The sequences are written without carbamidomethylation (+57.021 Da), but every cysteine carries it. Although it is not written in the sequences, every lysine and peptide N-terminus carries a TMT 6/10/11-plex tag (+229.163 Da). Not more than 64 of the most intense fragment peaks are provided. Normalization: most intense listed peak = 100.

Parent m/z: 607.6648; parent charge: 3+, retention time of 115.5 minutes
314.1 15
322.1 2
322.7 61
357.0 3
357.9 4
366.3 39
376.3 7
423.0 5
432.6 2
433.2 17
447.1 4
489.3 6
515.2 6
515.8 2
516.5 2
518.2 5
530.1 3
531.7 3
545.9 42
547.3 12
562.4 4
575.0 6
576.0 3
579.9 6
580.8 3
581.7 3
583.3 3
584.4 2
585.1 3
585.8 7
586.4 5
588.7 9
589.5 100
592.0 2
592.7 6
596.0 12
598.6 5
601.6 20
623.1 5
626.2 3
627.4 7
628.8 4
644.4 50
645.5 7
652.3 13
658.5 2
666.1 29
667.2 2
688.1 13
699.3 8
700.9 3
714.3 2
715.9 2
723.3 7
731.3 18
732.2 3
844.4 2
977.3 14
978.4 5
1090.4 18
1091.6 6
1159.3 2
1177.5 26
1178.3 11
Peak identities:
376.3,y1
433.2,y2
547.3,y3
644.4,y4
322.7,y4 2+
731.3,y5
366.3,y5 2+
844.4,y6
586.4,b3
977.3,b6
489.3,b6 2+
1090.4,b7
545.9,b7 2+
1177.5,b8
589.5,b8 2+
723.3,b11 2+
601.6,precursor-H2O 3+
645.5,y4 M+1
732.2,y5 M+1
978.4,b6 M+1
1178.3,b8 M+1
Possible peptides:
1) NLEDFEISPNGK (confidence 99%)
Chemical formula: C75[13C]8H131N17[15N]2O26
Intensity explained: 67%
Bonds covered: 7 of 11
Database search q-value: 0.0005
Precursor neutral mass: 1819.973 Da

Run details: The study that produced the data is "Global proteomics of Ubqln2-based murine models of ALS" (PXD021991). The study covers Homo sapiens and Mus musculus. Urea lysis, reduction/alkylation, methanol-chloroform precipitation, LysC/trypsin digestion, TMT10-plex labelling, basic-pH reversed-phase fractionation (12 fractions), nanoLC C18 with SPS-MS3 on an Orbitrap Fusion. Sample conditions: material: hippocampus; tmt channels: Ubqln2 knockout and wild type littermates mixed; method: TMT10-plex SPS-MS3, Orbitrap Fusion; fraction: 4. Proteolysis was carried out with trypsin. Fragmentation = CID. Expect fragment mass errors of up to 0.5 m/z.